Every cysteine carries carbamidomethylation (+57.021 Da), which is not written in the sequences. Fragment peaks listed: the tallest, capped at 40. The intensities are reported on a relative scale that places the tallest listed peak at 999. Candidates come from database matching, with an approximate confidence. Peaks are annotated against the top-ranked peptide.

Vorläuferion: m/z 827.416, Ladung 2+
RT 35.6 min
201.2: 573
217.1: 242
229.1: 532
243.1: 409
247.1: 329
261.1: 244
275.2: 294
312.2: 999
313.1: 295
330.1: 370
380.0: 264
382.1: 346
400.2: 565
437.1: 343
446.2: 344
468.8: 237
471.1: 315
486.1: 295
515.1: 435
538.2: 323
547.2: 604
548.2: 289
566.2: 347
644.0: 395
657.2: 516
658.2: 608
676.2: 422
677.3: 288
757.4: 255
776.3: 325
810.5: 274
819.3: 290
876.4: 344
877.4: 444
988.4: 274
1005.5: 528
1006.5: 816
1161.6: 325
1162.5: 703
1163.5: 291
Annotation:
m/z 312.2: b3-H2O
m/z 547.2: y5
m/z 201.2: b2
m/z 1005.5: y9
m/z 676.2: y6
m/z 330.1: b3
m/z 876.4: y8
m/z 446.2: y4
m/z 1161.6: y11
m/z 819.3: precursor-NH3(2+)
m/z 548.2: y5 M+1
m/z 988.4: y9-NH3
m/z 757.4: y7-H2O
Leading candidate: ISEYGVETVETGEIK - near certain, 99%
Bond coverage: 8 of 14; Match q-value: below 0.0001; Protein: DNA polymerase/3'-5' exonuclease PolX (polX, P94544); Neutral mass: 1652.817 Da; Residues whose order the peaks leave open: I1-S2, G5-V6, T8-V9, G12-K15

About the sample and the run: Species of origin: Bacillus subtilis subsp. subtilis NCIB 3610 = ATCC 6051 = DSM 10. Recorded for this sample: strain: NCIB 3610; material: pellicle biofilm cells; time: 28 h. Digestion was done with trypsin. The fragmentation method was HCD. Expect fragment mass errors of up to 0.5 m/z.